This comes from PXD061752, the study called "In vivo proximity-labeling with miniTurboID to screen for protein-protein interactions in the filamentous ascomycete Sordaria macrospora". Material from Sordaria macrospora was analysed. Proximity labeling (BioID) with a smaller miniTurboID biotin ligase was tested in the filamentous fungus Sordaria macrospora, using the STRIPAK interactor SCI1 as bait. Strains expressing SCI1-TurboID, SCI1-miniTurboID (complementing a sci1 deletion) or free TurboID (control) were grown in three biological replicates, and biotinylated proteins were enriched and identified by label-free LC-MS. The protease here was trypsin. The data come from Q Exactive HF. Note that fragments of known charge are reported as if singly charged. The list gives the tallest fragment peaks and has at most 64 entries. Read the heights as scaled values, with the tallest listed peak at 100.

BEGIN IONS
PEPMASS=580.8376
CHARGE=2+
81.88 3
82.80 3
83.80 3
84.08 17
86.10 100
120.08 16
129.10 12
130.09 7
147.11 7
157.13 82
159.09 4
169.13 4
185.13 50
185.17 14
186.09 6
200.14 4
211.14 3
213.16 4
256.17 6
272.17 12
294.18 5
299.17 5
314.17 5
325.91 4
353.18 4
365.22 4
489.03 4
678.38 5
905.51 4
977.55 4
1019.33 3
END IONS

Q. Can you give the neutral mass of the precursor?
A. Neutral mass = 2 × (m/z − 1.00728) = 1159.661 Da.

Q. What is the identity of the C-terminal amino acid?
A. Residue: lysine (K).

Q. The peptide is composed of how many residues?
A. A total of 11 residues.

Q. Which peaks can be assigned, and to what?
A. 84.08 imm(K-17) | 86.10 imm(L/I) | 120.08 imm(F) | 129.10 y1-18 | 130.09 y1-17 | 147.11 y1 | 157.13 a2 | 185.13 b2 | 186.09 AN internal | 256.17 b3 | 294.18 y2 | 299.17 LAN internal | 314.17 LAE internal | 353.18 b4-17 | 365.22 y3 | 678.38 y6 | 905.51 y8

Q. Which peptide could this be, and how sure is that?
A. ALANLAELAFK [0.99]

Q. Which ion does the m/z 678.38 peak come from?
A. m/z 678.38 is y6: the last 6 residues (AELAFK), charge 1+.

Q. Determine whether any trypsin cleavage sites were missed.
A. Missed sites: 0.

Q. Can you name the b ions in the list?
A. b2 and b3.